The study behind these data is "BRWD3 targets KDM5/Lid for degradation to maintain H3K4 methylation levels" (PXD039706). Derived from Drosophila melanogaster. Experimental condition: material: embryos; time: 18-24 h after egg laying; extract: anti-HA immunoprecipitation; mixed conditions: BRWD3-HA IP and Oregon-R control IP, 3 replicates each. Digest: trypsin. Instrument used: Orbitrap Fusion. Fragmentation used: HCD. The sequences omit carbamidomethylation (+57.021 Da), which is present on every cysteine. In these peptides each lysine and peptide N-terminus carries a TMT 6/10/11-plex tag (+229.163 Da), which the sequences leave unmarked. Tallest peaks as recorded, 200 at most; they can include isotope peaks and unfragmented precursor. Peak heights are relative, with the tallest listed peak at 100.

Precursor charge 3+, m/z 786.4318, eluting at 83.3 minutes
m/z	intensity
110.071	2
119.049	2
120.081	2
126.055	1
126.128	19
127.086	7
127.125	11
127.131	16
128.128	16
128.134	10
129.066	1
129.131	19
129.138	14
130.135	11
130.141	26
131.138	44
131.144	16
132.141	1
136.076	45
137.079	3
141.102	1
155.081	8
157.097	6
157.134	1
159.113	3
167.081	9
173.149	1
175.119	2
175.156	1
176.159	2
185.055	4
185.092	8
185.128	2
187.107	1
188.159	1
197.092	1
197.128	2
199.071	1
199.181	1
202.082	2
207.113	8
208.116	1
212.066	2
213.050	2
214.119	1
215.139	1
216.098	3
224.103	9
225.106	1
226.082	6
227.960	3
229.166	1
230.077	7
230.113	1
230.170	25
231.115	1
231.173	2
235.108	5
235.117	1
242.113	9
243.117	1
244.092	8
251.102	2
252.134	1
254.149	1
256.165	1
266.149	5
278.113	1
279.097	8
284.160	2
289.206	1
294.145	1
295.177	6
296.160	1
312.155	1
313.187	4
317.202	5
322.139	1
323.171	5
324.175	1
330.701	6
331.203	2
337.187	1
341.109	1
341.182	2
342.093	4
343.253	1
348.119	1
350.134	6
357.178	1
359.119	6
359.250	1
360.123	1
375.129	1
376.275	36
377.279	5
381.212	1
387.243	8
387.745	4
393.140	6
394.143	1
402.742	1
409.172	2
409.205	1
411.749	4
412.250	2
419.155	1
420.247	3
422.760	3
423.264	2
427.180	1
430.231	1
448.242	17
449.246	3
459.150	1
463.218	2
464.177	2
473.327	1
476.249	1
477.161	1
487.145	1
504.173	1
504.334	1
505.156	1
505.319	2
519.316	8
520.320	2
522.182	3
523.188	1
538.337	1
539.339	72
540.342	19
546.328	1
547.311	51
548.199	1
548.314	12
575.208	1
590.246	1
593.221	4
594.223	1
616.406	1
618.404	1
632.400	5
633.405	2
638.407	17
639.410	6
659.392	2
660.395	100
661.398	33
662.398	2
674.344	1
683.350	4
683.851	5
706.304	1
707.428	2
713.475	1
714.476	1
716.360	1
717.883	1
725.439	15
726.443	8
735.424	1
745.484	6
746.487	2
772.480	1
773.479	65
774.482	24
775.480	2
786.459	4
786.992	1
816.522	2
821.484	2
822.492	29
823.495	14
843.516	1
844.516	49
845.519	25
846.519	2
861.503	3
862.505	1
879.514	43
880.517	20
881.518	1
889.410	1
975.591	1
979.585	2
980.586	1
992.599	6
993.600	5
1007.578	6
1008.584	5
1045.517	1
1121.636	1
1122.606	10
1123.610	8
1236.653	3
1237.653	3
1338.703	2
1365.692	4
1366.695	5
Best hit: SMVLIAYDNEIGPSVYK - high, 99%
PTMs: only the fixed ones | Monoisotopic mass: 2356.2754 Da | Precursor error: -0.8 ppm | Explained intensity: 89% | Backbone bonds with an ion: 16 of 16 | Protein: Proteasome subunit alpha type-6 (Prosalpha1, Q9XZJ4) | Location: 137-153 | Species: Drosophila melanogaster | Observed mass: 2356.274 Da | Peptide ends: one end was not made by the enzyme | Order not shown by the fragments: none
Fragment ions:
- 660.395: b4
- 539.339: y2
- 773.479: b5
- 547.311: b3
- 844.516: b6
- 136.076: immonium Y
- 131.138: reporter ion
- 879.514: y6
- 376.275: y1
- 661.398: b4 isotope
- 822.492: y5
- 130.141: reporter ion
- 845.519: b6 isotope
- 230.170: tag ion
- 774.482: b5 isotope
- 880.517: y6 isotope
- 129.131: reporter ion
- 126.128: reporter ion
- 540.342: y2 isotope
- 448.242: b2
- 638.407: y3
- 131.144: reporter ion
- 128.128: reporter ion
- 127.131: reporter ion
- 725.439: y4
- 823.495: y5 isotope
- 129.138: reporter ion
- 548.314: b3 isotope
- 130.135: reporter ion
- 127.125: reporter ion
- 128.134: reporter ion
- 1122.606: b8
- 224.103: int GPS-H2O
- 242.113: int GPS
- 167.081: int PS-H2O
- 155.081: int GP
- 185.092: int PS
- 207.113: int AY-CO
- 279.097: int YD
- 726.443: y4 isotope
- 244.092: int NE
- 1123.610: b8 isotope
- 519.316: a3
- 127.086: int GP-CO
- 230.077: int DN
- 393.140: int YDN
- 639.410: y3 isotope
- 157.097: int PS-CO
- 226.082: int NE-H2O
- 359.119: int DNE
- 1007.578: b7
- 745.484: a5
- 350.134: int AYD
- 992.599: y7
- 632.400: a4
- 377.279: y1 isotope
- 317.202: b1
- 235.108: int AY
- 1366.695: b10 isotope
- 993.600: y7 isotope
- 266.149: int PSV-H2O
- 1008.584: b7 isotope
- 1365.692: b10
- 411.749: y5++
- 449.246: b2 isotope
- 1236.653: b9
- 216.098: int NE-CO
- 137.079: immonium Y isotope
- 1237.653: b9 isotope
- 420.247: a2
- 522.182: int YDNE
- 159.113: int SV-CO
- 861.503: y6-H2O
- 284.160: int PSV
- 520.320: a3 isotope
- 846.519: b6 2nd isotope
- 775.480: b5 2nd isotope
- 816.522: a6
- 202.082: int DN-CO
- 746.487: a5 isotope
- 231.173: tag ion isotope
- 251.102: int YD-CO
- 185.128: int IA
- 341.182: int GPSV
- 633.405: a4 isotope
- 707.428: y4-H2O
- 463.218: int IAYD
- 412.250: y5++ isotope
- 662.398: b4 2nd isotope
- 464.177: int AYDN
- 979.585: a7
- 341.109: int DNE-H2O
- 980.586: a7 isotope
- 394.143: int YDN isotope
- 360.123: int DNE isotope
- 357.178: int NEI
- 243.117: int GPS isotope
- 225.106: int GPS-H2O isotope
- 132.141: reporter ion isotope
- 157.134: int IA-CO
- 1121.636: y8
- 881.518: y6 2nd isotope
- 289.206: a1
- 862.505: y6-H2O isotope
- 187.107: int SV
- 231.115: int MV
- 430.231: b2-H2O
- 359.250: y1-NH3
- 402.742: y5-H2O++
- 523.188: int YDNE isotope
- 208.116: int AY-CO isotope